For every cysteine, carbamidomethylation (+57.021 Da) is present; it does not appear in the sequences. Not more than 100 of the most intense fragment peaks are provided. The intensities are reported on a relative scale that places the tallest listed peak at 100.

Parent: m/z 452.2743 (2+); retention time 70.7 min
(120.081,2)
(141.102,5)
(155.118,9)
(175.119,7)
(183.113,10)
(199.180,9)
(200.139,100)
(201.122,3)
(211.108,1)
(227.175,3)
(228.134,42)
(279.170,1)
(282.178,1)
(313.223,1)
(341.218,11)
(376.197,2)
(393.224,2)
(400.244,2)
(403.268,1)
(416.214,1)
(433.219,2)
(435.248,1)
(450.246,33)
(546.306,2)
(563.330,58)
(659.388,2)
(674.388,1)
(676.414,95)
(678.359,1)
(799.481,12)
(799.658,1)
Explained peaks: F immonium = 120.081, y1+ = 175.119, int. II-CO = 199.180, a2+ = 200.139, b2-NH3+ = 211.108, int. II = 227.175, b2+ = 228.134, a3+ = 313.223, b3+ = 341.218, y3-NH3+ = 376.197, y3+ = 393.224, y4-NH3+ = 433.219, y4+ = 450.246, y5-NH3+ = 546.306, y5+ = 563.330, y6-NH3+ = 659.388, y6+ = 676.414
Best match: NIIIGFAR [99%]
PTMs: none | Mass error: +0.3 ppm | Intensity explained: 88% | Bond coverage: 5 of 7 | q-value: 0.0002 | Order not fixed by the main ion series: N1-I2, F6-A7

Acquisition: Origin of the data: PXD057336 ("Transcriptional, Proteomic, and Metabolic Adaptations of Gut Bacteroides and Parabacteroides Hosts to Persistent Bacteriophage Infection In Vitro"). The proteins had been digested by trypsin. Precursors were fragmented using HCD; instrument: Orbitrap Exploris 480.